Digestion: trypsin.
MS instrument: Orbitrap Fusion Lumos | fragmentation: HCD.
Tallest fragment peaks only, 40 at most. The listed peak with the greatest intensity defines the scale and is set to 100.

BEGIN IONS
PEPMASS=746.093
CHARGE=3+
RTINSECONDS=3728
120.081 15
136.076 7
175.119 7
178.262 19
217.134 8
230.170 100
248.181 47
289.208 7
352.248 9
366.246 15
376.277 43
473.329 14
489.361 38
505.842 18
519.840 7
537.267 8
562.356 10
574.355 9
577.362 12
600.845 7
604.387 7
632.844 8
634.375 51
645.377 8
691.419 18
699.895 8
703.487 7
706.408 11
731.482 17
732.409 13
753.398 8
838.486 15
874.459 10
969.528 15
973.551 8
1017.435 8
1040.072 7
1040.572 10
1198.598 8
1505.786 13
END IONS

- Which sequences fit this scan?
  [TMT6plex]-SGK[TMT6plex]PPINDMFSDLK[TMT6plex]
Posterior probability: 0.99

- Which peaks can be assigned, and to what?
  immonium F 120.081 | whole tag 230.170 | a1 289.208 | b3^2+ 366.246 | y1 376.277 | y2 489.361 | b6^2+ 519.840 | PPIND internal 537.267 | y3 604.387 | b8^2+ 634.375 | y4 691.419 | b9^2+ 699.895 | a3 703.487 | b3 731.482 | y11^2+ 753.398 | y5 838.486 | b12^2+ 874.459 | y6 969.528 | y8 1198.598 | y11 1505.786

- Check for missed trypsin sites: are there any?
  Zero.

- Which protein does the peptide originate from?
  Utrophin (Utrn, A0A8C2MXZ2), residues 48 to 61.

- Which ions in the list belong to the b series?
  b3, b6, b8, b9 and b12.